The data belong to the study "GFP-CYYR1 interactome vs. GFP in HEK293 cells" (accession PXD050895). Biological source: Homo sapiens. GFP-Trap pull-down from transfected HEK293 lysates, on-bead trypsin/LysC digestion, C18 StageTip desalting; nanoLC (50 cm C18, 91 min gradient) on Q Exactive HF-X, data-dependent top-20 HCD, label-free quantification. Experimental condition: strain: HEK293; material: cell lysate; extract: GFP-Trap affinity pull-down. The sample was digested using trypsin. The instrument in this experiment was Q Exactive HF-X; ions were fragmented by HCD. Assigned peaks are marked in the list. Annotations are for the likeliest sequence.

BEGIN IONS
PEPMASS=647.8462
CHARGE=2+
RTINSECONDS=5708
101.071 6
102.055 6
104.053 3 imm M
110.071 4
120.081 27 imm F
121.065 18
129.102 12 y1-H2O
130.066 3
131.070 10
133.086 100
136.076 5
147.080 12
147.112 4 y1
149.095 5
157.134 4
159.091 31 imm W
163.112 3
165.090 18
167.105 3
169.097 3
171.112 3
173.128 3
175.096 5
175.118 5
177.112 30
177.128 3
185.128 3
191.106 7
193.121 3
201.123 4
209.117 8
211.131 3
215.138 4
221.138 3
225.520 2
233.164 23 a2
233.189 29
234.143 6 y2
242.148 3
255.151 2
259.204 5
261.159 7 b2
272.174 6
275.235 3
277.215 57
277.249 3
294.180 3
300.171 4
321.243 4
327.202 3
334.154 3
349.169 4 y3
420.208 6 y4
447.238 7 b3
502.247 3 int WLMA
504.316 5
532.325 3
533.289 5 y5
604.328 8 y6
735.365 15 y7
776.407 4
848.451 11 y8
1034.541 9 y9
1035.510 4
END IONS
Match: LFWLMALADSK (confidence 0.99)
Mass error: -1.0 ppm
Intensity explained: 30%
Protein match: E3 ubiquitin-protein ligase MYCBP2 (MYCBP2, O75592)
Protein positions: 4323-4333
Observed mass: 1293.678 Da
Order not shown by the fragments: L1-F2